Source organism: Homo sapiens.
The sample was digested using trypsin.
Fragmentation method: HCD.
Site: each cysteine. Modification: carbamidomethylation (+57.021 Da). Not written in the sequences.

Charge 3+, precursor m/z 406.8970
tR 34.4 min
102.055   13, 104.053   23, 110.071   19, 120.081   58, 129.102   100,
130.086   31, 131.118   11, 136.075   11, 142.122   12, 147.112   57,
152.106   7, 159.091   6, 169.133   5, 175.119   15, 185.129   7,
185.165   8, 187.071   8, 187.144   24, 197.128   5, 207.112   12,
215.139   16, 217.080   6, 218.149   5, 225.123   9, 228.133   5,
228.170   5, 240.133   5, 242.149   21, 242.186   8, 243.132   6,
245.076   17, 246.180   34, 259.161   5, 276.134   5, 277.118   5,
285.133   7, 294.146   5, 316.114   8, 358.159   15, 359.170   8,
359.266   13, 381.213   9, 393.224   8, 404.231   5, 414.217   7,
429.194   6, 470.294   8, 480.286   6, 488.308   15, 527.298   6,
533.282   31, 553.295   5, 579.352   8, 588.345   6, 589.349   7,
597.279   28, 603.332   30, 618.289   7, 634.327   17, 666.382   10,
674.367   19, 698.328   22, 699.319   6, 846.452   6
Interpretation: IKMATADEIVK
How sure: very strong, 99%
PTMs: none
Formula: C53H95N13O17S
Calculated monoisotopic mass: 1217.6690 Da
Mass error: +0.2 ppm
Backbone bonds with an ion: 9 of 10
Ion assignments: 147.112 y1; 246.180 y2; 359.266 y3; 488.308 y4; 603.332 y5; 674.367 y6; 846.452 y8; 553.295 y10^2+; 242.186 b2; 129.102 y1-H2O; 130.086 y1-NH3; 228.170 y2-H2O; 470.294 y4-H2O; 527.298 b5-H2O; 316.114 internal ADE; 358.159 internal DEI; 429.194 internal ADEI; 102.055 imm E; 104.053 imm M